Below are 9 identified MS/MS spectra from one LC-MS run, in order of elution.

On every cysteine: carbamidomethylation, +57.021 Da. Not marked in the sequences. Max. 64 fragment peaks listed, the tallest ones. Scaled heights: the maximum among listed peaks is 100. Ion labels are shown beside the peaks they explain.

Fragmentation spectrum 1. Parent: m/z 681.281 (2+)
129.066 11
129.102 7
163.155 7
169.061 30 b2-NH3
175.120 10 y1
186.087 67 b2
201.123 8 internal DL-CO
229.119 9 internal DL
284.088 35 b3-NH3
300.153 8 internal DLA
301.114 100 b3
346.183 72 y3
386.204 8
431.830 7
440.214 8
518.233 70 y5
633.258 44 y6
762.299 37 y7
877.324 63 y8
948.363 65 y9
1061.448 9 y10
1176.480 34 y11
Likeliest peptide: GQDLADEDGN(deam)GNR - secure, 98%
Calculated mass: 1360.5491 Da

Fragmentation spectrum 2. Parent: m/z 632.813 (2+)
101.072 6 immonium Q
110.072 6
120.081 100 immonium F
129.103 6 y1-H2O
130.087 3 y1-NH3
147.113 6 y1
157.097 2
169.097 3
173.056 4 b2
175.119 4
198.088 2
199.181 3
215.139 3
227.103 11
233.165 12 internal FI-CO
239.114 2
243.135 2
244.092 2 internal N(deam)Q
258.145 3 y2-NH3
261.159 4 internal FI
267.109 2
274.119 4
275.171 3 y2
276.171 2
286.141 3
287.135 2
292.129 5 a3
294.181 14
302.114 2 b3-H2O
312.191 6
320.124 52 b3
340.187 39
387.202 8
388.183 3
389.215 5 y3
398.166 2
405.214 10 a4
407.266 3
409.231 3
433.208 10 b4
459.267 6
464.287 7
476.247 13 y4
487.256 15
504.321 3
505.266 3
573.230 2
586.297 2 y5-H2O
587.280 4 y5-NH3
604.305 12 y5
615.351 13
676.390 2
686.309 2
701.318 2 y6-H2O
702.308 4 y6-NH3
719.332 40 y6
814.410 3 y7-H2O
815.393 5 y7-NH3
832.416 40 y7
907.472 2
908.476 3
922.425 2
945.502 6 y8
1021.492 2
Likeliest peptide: GDFIIN(deam)QSNQK - secure, 99%
Calculated mass: 1263.6095 Da

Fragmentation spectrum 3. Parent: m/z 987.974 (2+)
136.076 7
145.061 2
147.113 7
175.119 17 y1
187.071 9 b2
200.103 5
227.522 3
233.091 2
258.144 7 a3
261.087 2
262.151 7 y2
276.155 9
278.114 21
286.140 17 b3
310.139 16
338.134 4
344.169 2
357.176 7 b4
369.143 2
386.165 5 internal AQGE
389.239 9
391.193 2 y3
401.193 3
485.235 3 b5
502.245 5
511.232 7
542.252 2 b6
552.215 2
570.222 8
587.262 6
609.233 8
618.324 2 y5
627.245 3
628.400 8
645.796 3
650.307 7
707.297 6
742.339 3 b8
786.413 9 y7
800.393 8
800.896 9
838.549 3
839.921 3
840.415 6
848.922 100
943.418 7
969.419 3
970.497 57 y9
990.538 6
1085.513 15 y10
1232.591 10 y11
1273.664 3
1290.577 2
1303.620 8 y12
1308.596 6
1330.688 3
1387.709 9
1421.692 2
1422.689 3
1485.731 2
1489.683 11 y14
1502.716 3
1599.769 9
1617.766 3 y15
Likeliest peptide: DAVAQGEAFDPSPANIESR picked at isotope +1 - probable, 90%
Calculated mass: 1972.9126 Da

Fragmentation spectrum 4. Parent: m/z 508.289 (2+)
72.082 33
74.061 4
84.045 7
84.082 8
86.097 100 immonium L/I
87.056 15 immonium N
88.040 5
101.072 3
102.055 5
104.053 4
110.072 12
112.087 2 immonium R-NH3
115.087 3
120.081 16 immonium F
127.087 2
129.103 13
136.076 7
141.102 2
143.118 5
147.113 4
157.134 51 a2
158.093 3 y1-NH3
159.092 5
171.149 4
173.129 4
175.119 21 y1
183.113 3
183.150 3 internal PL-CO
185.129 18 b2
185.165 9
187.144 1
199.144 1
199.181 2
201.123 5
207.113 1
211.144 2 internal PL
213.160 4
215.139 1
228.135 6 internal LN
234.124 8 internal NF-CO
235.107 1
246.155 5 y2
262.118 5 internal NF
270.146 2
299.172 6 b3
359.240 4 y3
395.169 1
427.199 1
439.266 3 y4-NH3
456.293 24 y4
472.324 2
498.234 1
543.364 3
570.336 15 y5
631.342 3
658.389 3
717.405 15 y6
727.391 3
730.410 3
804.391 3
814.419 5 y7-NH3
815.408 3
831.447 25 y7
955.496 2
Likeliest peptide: ALNFNPLAR - secure, 99%
Calculated mass: 1014.5611 Da

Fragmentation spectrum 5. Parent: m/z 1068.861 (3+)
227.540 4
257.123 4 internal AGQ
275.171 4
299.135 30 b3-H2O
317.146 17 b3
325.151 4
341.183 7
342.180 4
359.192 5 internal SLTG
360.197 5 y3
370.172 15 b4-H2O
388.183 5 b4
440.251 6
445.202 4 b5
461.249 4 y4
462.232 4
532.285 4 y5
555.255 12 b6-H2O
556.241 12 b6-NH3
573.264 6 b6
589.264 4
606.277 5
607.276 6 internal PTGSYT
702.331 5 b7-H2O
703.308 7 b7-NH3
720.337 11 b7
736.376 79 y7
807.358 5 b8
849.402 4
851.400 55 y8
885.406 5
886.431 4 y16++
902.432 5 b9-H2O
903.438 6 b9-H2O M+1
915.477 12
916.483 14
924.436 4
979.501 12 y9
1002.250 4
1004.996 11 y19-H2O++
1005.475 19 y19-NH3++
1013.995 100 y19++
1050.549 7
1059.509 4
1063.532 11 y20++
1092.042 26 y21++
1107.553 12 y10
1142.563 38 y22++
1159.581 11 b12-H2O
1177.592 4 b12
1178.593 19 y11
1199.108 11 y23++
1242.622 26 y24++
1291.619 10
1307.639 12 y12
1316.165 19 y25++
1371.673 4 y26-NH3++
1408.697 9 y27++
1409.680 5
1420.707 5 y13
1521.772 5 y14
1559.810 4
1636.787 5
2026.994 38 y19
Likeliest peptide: TNTAGQFSLTGVPTGSYTLEAQKDGFATGQR picked at isotope +1 - secure, 99%
Calculated mass: 3202.5531 Da

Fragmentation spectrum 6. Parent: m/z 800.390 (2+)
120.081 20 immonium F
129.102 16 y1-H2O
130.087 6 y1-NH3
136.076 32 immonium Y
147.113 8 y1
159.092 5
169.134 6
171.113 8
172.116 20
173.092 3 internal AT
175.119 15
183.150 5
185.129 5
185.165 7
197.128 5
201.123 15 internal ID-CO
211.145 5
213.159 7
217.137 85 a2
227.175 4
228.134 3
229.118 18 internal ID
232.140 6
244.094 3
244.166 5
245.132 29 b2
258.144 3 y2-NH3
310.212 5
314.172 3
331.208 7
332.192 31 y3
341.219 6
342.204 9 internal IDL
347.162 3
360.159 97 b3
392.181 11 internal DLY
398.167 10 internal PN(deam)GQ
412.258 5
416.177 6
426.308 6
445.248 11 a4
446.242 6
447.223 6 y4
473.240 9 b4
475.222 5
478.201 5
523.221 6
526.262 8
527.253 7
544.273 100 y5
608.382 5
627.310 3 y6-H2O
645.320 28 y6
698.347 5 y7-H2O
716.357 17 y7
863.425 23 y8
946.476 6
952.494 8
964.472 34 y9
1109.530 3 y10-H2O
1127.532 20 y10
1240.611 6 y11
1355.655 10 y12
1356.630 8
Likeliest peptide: MIDLYTFATPN(deam)GQK - secure, 98%
Calculated mass: 1598.7650 Da

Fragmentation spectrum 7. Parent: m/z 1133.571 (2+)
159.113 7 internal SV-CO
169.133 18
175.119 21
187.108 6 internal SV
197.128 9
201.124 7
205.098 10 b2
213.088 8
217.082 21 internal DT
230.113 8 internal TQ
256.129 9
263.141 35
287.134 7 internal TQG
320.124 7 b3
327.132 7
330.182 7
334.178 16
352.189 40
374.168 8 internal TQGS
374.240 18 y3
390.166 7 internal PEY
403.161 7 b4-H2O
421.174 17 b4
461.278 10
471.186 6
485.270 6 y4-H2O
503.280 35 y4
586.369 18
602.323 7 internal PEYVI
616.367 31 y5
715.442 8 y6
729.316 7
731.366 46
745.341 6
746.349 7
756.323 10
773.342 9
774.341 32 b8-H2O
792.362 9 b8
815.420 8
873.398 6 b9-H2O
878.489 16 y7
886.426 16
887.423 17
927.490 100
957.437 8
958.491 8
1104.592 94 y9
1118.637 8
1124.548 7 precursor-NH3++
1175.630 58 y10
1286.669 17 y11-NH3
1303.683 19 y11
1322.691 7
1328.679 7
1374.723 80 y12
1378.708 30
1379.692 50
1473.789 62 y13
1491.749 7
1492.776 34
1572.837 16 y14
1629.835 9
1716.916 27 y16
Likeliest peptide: GFDTQGSVVAQAPEYVIENIK picked at isotope +1 - secure, 99%
Calculated mass: 2264.1325 Da

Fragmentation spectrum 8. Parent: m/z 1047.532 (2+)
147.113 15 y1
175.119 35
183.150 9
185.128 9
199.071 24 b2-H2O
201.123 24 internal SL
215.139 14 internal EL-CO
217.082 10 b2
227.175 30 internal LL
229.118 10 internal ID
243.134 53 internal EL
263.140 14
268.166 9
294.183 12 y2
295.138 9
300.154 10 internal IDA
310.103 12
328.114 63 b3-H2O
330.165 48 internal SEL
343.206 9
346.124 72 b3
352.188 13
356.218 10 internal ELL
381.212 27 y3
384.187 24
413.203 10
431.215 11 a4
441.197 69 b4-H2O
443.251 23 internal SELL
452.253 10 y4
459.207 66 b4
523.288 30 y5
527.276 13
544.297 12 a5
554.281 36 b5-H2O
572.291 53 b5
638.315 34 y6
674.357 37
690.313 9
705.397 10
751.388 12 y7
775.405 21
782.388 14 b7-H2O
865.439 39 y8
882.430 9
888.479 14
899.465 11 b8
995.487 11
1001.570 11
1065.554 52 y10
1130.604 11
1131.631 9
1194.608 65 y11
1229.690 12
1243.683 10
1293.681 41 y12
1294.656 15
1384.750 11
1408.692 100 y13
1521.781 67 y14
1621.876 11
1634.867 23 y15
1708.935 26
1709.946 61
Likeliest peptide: ESELLIDVESLNIDAASFK picked at isotope +1 - probable, 90%
Calculated mass: 2092.0576 Da

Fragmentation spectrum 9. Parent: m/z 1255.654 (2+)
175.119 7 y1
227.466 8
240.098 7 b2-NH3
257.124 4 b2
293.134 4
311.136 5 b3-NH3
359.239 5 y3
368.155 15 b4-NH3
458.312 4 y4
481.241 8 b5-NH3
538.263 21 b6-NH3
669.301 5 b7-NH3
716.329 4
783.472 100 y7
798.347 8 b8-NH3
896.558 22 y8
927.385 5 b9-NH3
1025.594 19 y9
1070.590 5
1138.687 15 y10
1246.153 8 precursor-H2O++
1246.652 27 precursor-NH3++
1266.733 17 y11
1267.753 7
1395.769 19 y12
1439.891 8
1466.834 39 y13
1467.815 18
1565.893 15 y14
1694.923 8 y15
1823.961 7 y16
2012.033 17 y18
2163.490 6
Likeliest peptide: QQAGLGMEEVAEQLEIPVEVLAR picked at isotope +1 - secure, 99%
Calculated mass: 2508.2894 Da

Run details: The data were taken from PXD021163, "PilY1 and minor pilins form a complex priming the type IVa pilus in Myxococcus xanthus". Organism: Myxococcus xanthus DK 1622. Sample details: strain: DK1622 derivative. The sample was digested using trypsin. MS used: Q Exactive.